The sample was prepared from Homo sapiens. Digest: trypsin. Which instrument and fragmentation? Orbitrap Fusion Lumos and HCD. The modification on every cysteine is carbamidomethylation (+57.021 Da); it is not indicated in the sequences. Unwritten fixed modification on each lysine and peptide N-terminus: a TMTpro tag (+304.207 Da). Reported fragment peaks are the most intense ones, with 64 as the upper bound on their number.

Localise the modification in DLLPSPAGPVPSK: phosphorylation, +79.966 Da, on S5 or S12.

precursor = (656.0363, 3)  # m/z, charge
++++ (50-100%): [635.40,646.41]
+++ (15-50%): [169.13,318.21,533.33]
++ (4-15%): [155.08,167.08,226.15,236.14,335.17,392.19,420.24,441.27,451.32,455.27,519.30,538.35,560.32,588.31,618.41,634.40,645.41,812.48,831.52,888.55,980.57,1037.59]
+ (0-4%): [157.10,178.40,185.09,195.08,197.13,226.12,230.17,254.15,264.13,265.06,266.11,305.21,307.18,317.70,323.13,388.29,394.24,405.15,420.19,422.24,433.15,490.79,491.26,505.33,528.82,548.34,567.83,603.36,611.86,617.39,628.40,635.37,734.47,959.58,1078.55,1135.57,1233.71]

When tested against y_3^2+ at 318.21, y_2 at 538.35 and y_3 at 635.40, the placement at S5 holds and the placement at S12 does not. The modification is placed on S5, which gives DLLPS(+79.97)PAGPVPSK.

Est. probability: 0.99
Peak labels: 635.40 [y_3]; 646.41 [b_3]; 318.21 [y_3^2+]; 533.33 [b_2]; 169.13 [internal PV-CO]; 538.35 [y_2]; 451.32 [y_1]; 812.48 [b_5-H3PO4]; 1037.59 [b_8-H3PO4]; 155.08 [internal GP]; 420.24 [b_1]; 618.41 [a_3]; 980.57 [b_7-H3PO4]; 831.52 [y_5]; 888.55 [y_6]; 167.08 [internal PS-H2O]; 197.13 [internal PV]; 734.47 [y_4]; 254.15 [internal GPV]; 1078.55 [b_7]; 1135.57 [b_8]; 959.58 [y_7]; 617.39 [y_3-H2O]; 433.15 [internal PS(+79.97)PA]; 628.40 [b_3-H2O]; 422.24 [internal PAGPV]; 528.82 [y_8^2+]; 305.21 [cleaved tag]; 611.86 [y_10-H3PO4^2+]; 1233.71 [b_10-H3PO4]; 505.33 [a_2]; 265.06 [internal PS(+79.97)]; 185.09 [internal PS]; 226.12 [internal PAG]; 157.10 [internal PS-CO]